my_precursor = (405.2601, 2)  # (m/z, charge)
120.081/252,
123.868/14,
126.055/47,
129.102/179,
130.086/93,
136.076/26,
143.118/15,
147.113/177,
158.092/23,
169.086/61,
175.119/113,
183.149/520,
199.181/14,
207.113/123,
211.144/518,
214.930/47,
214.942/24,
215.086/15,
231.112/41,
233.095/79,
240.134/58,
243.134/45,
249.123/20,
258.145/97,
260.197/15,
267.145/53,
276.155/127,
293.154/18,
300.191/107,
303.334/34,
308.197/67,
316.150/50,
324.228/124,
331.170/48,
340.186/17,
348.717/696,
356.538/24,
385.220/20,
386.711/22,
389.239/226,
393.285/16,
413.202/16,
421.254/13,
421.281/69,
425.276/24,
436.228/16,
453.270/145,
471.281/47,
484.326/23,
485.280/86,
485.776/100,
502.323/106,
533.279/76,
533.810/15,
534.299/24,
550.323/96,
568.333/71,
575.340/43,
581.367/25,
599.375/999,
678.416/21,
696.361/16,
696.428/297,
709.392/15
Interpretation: LPPLIEK (near certain)
PTMs: none
Molecular formula: C39H68N8O10
Calculated monoisotopic mass: 808.5058 Da
Share of listed intensity explained: 72%
Backbone bonds with an ion: 6 of 6
Organism: Stylophora pistillata
Neutral mass: 808.506 Da
Identified fragments: 599.38 is y5, 348.72 is y6(2+), 183.15 is a2, 211.14 is b2, 696.43 is y6, 389.24 is y3, 129.10 is y1-H2O, 147.11 is y1, 453.27 is int PLIE, 276.16 is y2, 324.23 is int PLI, 300.19 is y5(2+), 502.32 is y4, 258.15 is y2-H2O, 550.32 is int PPLIE, 130.09 is y1-NH3, 421.28 is b4, 308.20 is b3, 243.13 is int IE, 581.37 is y5-H2O, 678.42 is y6-H2O, 393.29 is a4

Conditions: The proteins underwent trypsin digestion. Recorded on Q Exactive HF.